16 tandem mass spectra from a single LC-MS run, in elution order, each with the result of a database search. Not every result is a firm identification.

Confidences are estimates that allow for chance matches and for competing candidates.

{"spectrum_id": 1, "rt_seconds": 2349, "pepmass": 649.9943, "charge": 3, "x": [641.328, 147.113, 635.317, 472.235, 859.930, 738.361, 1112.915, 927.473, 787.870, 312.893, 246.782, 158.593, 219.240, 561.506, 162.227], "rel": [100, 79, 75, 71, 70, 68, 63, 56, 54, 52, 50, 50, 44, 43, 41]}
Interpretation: AGTSGVHGAPLGSEESKLTK, carrying a sodium ion in place of a proton (+21.982 Da) at an undetermined site
ID confidence: possible, 40%
Other contenders: none
Interpreted peaks: 641.328 [y12++], 147.113 [y1], 472.235 [y8++], 859.930 [y17++], 738.361 [b9]

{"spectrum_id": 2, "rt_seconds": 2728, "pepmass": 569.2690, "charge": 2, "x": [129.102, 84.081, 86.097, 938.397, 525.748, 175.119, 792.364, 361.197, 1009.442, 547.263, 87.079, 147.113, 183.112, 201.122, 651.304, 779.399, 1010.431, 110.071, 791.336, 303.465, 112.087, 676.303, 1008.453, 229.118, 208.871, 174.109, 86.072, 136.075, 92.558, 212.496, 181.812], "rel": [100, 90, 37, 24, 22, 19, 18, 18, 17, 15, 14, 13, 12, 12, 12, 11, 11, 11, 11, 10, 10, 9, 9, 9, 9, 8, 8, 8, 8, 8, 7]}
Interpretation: KAFDQ[Deamidated]GEWR
ID confidence: confident, 99%
Other contenders: none
Theoretical neutral mass: 1136.5251 Da
Matched intensity: 39%
Stretches of unproven order: G6-E7
Interpreted peaks: 84.081 [imm K-NH3], 938.397 [y7], 175.119 [y1], 361.197 [y2], 1009.442 [y8], 547.263 [y4], 183.112 [b2-NH3], 791.336 [y6], 112.087 [imm R-NH3], 676.303 [y5]

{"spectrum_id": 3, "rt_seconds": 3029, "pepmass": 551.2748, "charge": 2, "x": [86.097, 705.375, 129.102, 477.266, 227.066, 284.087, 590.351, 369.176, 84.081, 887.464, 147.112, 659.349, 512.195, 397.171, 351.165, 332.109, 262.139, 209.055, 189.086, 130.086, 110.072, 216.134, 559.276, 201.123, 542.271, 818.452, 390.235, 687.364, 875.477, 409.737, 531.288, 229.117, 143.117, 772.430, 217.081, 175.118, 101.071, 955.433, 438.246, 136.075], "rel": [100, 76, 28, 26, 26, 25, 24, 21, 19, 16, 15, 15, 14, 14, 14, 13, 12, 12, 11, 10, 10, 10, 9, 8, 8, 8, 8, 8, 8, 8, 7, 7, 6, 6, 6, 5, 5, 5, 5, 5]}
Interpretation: EN[Ammonia-loss]GIDLSKDK
ID confidence: likely, 75%
Other contenders: none
Interpreted peaks: 86.097 [imm L/I], 705.375 [y6], 129.102 [y1-H2O], 477.266 [y4], 227.066 [b2], 284.087 [b3], 590.351 [y5], 369.176 [a4], 84.081 [imm K-NH3], 147.112 [y1], 512.195 [b5], 397.171 [b4], 262.139 [y2], 209.055 [b2-H2O], 130.086 [y1-NH3], 216.134 [int(SK)], 201.123 [int(LS)], 542.271 [prec-H2O++], 818.452 [y7], 390.235 [y3], 687.364 [y6-H2O], 875.477 [y8], 409.737 [y7++], 229.117 [int(ID)], 955.433 [b9], 438.246 [y8++]

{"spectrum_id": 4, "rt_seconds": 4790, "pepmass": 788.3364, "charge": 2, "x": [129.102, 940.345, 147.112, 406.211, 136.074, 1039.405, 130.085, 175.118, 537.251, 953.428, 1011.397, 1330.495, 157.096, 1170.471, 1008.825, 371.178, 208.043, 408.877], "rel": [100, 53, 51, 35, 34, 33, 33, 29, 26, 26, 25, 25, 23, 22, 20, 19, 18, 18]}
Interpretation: M[Oxidation]YFNE[Dehydrated]EQVMMQK
ID confidence: unlikely, 20%
Other contenders: M[Oxidation]YFNEE[Dehydrated]QVMMQK [unlikely, 20%]
Interpreted peaks (first sequence): 129.102 [y1-H2O], 940.345 [b7], 147.112 [y1], 406.211 [y3], 136.074 [imm Y], 1039.405 [b8], 130.085 [y1-NH3], 537.251 [y4], 1170.471 [b9]

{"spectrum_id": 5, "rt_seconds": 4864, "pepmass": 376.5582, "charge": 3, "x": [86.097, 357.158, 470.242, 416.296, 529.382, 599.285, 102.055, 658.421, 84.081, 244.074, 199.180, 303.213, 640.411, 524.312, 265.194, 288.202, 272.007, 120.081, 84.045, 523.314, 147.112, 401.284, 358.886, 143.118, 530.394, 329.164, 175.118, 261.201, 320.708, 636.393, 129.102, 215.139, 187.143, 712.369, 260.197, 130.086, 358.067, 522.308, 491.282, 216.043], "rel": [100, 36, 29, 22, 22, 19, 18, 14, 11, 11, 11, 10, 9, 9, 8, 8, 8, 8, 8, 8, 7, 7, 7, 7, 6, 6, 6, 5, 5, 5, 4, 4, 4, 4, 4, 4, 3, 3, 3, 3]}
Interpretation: unknown

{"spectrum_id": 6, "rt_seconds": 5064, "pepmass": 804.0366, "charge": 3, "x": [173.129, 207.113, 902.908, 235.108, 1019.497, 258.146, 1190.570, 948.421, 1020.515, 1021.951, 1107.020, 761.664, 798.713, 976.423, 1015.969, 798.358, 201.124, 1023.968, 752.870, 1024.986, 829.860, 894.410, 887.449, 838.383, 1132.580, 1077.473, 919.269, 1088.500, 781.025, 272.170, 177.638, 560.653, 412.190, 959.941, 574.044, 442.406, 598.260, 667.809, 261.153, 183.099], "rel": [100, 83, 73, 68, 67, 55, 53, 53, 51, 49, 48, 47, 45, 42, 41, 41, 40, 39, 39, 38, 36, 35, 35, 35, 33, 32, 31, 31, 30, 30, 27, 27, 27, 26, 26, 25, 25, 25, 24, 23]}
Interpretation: not identified

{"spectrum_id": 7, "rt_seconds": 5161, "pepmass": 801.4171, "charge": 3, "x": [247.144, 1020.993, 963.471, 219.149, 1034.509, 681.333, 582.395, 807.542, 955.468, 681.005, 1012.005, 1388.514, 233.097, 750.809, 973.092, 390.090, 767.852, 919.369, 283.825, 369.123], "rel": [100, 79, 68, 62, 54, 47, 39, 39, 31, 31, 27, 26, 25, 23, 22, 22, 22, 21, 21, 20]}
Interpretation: FVIPQNQDEEDFMPKPPIKK selected as M+2
ID confidence: possible, 60%
Other contenders: none
Interpreted peaks: 247.144 [b2], 1020.993 [y17++], 963.471 [y16-H2O++], 219.149 [a2], 582.395 [y5], 807.542 [y7], 681.005 [y17+++], 1012.005 [y17-H2O++]

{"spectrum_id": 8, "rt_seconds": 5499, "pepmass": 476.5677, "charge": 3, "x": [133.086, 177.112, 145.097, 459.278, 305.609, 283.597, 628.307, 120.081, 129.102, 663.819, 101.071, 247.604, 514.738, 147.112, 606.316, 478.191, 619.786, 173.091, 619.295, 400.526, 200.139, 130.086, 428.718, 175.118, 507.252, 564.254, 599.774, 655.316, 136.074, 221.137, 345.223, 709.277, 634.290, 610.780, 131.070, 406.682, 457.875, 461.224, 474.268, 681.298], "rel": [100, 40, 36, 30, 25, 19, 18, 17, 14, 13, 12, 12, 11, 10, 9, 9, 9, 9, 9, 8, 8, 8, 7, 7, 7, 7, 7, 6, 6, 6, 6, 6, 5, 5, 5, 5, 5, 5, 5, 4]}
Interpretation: TANIGDVIVC[Carbamidomethyl]TVK plus a calcium ion in place of two protons (+37.947 Da), site not determined
ID confidence: probable, 90%
Other contenders: none
Interpreted peaks: 145.097 [a2], 628.307 [y11++], 129.102 [y1-H2O], 663.819 [y12++], 514.738 [y9++], 147.112 [y1], 619.786 [y11-NH3++], 173.091 [b2], 619.295 [y11-H2O++], 130.086 [y1-NH3], 507.252 [y4], 709.277 [b7]

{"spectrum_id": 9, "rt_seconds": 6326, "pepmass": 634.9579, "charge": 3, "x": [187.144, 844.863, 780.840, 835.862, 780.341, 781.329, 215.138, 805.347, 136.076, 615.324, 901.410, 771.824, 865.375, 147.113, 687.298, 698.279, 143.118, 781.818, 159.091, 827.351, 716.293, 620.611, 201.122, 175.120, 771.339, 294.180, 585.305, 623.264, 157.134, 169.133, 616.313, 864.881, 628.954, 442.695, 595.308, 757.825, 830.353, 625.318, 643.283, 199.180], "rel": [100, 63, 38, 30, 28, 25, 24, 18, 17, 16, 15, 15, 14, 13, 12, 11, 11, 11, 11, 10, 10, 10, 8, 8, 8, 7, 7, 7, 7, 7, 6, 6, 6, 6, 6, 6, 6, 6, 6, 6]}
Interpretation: TLEWAVSSPPPEYNFK and a calcium ion in place of two protons (+37.947 Da), position not fixed by the fragments
ID confidence: unlikely, 30%
Other contenders: none
Interpreted peaks: 187.144 [a2], 844.863 [y14++], 780.840 [y13++ M+1], 835.862 [y14-H2O++], 780.341 [y13++], 215.138 [b2], 136.076 [imm Y], 901.410 [y15++], 771.824 [y13-NH3++], 147.113 [y1], 687.298 [y12++], 159.091 [imm W], 771.339 [y13-H2O++], 294.180 [y2], 628.954 [prec-H2O+++]

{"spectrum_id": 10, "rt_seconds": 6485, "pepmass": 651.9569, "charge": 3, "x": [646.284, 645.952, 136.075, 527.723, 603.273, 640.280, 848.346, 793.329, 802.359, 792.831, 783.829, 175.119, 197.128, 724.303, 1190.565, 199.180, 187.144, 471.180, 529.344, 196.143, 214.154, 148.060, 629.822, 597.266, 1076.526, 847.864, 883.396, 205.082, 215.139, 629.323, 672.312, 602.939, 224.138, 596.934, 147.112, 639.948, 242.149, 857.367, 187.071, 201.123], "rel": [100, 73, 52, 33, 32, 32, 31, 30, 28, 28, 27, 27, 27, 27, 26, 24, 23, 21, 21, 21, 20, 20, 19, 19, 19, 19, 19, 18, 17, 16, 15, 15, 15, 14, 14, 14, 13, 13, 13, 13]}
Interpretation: QLQHTYEIPVLMEEGE with a calcium ion in place of two protons (+37.947 Da) (unlocalised)
ID confidence: unlikely, 35%
Other contenders: none
Interpreted peaks: 646.284 [prec-NH3+++], 645.952 [prec-H2O+++], 136.075 [imm Y], 848.346 [y14-NH3++], 793.329 [y13++ M+1], 802.359 [b13-NH3++], 792.831 [y13++], 783.829 [y13-H2O++], 197.128 [int(PV)], 214.154 [a2], 148.060 [y1], 847.864 [y14-H2O++], 883.396 [b7-NH3], 205.082 [y2], 224.138 [b2-H2O], 242.149 [b2], 187.071 [y2-H2O]

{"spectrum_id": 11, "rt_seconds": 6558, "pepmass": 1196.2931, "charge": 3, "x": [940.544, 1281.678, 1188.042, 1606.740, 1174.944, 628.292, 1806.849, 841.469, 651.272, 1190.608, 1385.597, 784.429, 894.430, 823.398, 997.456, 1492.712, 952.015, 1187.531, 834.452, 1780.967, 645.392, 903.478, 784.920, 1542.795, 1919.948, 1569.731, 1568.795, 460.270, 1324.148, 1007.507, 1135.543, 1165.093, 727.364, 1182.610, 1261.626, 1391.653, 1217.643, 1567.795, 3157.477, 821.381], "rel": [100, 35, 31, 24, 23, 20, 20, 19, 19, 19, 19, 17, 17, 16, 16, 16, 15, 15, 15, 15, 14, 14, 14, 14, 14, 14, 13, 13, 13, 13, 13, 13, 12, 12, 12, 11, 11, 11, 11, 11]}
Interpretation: LREITEVVPGSVSAEVISLNAEEM[Oxidation]IEEGKELAK selected as M+1
ID confidence: probable, 90%
Other contenders: none
Theoretical neutral mass: 3584.8495 Da
Matched intensity: 38%
Stretches of unproven order: L1-V7, P9-E15, S18-L19, A21-I25, G28-K29, E30-K33
Interpreted peaks: 940.544 [b8], 1606.740 [y14], 1806.849 [y16], 841.469 [b7], 784.429 [b15++], 1492.712 [y13], 645.392 [y6], 903.478 [y8], 1919.948 [y17], 1568.795 [b15 M+1], 460.270 [y4], 1567.795 [b15]

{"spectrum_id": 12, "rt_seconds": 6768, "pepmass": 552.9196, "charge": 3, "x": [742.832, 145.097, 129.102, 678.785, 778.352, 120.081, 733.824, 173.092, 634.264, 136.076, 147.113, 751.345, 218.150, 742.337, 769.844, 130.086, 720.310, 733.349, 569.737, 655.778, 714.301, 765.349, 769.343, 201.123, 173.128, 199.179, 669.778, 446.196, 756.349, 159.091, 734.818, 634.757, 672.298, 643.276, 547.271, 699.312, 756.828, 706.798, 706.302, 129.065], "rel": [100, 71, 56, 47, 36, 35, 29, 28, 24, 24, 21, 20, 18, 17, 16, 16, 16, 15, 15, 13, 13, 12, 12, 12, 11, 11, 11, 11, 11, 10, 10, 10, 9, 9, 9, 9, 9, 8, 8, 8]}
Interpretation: TASIEEALAWAEEAK and a calcium ion in place of two protons (+37.947 Da), position not fixed by the fragments
ID confidence: probable, 90%
Other contenders: none
Interpreted peaks: 742.832 [y13++], 145.097 [a2], 129.102 [y1-H2O], 778.352 [y14++], 733.824 [y13-H2O++], 173.092 [b2], 634.264 [y11-NH3++], 147.113 [y1], 218.150 [y2], 769.844 [y14-NH3++], 130.086 [y1-NH3], 733.349 [y6], 769.343 [y14-H2O++], 201.123 [y2-NH3], 159.091 [imm W], 547.271 [y5], 699.312 [y12++]

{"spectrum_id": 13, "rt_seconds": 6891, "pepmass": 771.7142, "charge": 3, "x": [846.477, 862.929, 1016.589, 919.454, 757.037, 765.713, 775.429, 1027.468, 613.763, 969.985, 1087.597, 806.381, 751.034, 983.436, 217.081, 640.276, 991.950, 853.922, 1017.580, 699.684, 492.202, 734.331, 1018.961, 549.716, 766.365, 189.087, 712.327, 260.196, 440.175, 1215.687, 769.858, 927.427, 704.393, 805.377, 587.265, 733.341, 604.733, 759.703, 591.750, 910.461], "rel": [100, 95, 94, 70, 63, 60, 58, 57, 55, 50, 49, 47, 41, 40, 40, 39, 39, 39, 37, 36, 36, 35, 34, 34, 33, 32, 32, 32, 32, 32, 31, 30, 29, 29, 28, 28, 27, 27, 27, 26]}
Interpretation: TDGTTILGADDKAGLAAMLEAIK, carrying a calcium ion in place of two protons (+37.947 Da) at an undetermined site
ID confidence: probable, 90%
Other contenders: none
Interpreted peaks: 846.477 [y8], 862.929 [y17++], 1016.589 [y10], 919.454 [y18++], 765.713 [prec-H2O+++], 775.429 [y7], 1027.468 [b21++], 613.763 [b12++], 969.985 [y19++], 1087.597 [y11], 806.381 [y16++], 983.436 [b20-NH3++], 217.081 [b2], 640.276 [b13-H2O++], 991.950 [b20++], 853.922 [y17-H2O++], 699.684 [y21+++], 734.331 [b15++], 1018.961 [b21-NH3++], 189.087 [a2], 260.196 [y2], 1215.687 [y12], 769.858 [b16++], 927.427 [b19++], 704.393 [y6], 805.377 [b17++], 733.341 [y14-H2O++], 910.461 [y18-H2O++]

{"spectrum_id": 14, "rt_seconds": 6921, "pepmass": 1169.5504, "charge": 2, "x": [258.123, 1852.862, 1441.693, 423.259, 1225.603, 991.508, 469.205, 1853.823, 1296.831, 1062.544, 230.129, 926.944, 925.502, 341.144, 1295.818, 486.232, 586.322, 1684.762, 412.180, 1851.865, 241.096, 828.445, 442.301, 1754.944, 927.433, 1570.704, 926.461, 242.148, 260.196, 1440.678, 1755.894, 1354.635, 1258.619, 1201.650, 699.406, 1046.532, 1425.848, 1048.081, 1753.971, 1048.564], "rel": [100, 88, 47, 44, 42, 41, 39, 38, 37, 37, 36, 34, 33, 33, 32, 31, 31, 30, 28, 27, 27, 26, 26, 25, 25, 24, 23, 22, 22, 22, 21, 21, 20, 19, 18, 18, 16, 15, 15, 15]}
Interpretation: WALDPANESQ[Deamidated]YAYELYYIK
ID confidence: probable, 95%
Other contenders: none
Theoretical neutral mass: 2337.0841 Da
Matched intensity: 56%
Stretches of unproven order: W1-A2, L3-D4, P5-A6, I18-K19
Interpreted peaks: 258.123 [b2], 1852.862 [y15], 1441.693 [y11], 423.259 [y3], 1225.603 [y9], 991.508 [y7], 1062.544 [y8], 230.129 [a2], 926.944 [y15++], 486.232 [b4], 586.322 [y4], 1684.762 [y13], 412.180 [int(PANE)], 828.445 [y6], 1570.704 [y12], 260.196 [y2], 1354.635 [y10], 699.406 [y5]

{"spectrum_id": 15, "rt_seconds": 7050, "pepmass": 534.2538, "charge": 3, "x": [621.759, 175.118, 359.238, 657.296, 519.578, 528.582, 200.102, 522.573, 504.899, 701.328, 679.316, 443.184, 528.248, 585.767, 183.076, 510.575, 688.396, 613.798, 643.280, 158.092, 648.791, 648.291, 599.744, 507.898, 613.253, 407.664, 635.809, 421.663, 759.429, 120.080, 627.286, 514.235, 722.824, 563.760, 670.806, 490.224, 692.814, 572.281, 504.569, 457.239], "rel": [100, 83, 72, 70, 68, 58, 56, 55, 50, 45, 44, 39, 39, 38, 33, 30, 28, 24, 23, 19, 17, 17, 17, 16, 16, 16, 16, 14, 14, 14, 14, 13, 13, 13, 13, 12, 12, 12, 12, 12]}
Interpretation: AQMTMIQAITDALR, carrying a calcium ion in place of two protons (+37.947 Da) at an undetermined site
ID confidence: possible, 40%
Other contenders: none
Interpreted peaks: 175.118 [y1], 359.238 [y3], 528.582 [prec-NH3+++], 200.102 [b2], 701.328 [y12++], 528.248 [prec-H2O+++], 183.076 [b2-NH3], 510.575 [y13+++], 158.092 [y1-NH3], 613.253 [y5], 635.809 [y11++], 692.814 [y12-NH3++]

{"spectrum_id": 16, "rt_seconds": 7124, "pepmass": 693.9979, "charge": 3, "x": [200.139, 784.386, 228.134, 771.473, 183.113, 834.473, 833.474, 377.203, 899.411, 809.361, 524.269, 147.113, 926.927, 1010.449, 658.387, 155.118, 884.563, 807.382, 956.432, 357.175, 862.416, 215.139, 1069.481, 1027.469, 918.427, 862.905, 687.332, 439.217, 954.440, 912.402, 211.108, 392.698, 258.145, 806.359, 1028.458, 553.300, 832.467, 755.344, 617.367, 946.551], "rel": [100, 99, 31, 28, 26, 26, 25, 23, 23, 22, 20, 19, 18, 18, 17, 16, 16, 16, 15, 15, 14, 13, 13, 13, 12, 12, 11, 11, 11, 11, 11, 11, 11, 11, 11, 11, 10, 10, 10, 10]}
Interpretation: NLETLVDFVQDPYFTEK with a sodium ion in place of a proton (+21.982 Da) (unlocalised)
ID confidence: probable, 90%
Other contenders: none
Interpreted peaks: 200.139 [a2], 784.386 [y6], 228.134 [b2], 377.203 [y3], 899.411 [y7], 524.269 [y4], 147.113 [y1], 926.927 [y15++], 1010.449 [y8-NH3], 807.382 [b7], 357.175 [b3], 862.416 [y14++], 215.139 [int(TL)], 1027.469 [y8], 918.427 [y15-NH3++], 687.332 [y5], 954.440 [b8], 211.108 [b2-NH3], 392.698 [y6++], 258.145 [y2-H2O], 553.300 [b5-H2O], 755.344 [y12++]

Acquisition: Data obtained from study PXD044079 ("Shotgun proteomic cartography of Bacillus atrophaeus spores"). Derived from Bacillus atrophaeus ATCC 9372. Shotgun proteomics was used to catalogue the proteome of Bacillus atrophaeus spores, a biological indicator used to test decontamination procedures. Four spore protein samples were analysed. The sample was digested using trypsin. Acquired on Q Exactive HF.